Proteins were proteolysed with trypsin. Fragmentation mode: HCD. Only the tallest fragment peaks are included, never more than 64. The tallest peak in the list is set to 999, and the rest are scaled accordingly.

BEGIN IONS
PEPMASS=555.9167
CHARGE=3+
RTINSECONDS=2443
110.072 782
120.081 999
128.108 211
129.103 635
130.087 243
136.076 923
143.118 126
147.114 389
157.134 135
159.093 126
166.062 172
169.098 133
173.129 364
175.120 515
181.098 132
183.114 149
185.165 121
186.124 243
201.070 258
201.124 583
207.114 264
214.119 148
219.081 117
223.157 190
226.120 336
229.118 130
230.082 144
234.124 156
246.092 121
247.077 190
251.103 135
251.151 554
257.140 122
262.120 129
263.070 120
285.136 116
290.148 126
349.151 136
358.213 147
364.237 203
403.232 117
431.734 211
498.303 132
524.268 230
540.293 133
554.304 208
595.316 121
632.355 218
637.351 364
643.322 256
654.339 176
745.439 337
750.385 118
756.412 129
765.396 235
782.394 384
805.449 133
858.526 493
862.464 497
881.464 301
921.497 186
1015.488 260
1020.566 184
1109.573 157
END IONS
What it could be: {"MDYM[Oxidation]DLVQNHIDR": "75%", "M[Oxidation]DYMDLVQNHIDR": "20%"}
Same sequence; the site is what is uncertain.
Marked peaks for the leading candidate:
Imm-Y: 136.076
Imm-H: 110.072
y1: 175.120
y6: 782.394
y7: 881.464
b2: 247.077
y5: 654.339
y9: 1109.573
y4: 540.293
y2: 290.148
y3: 403.232
a2: 219.081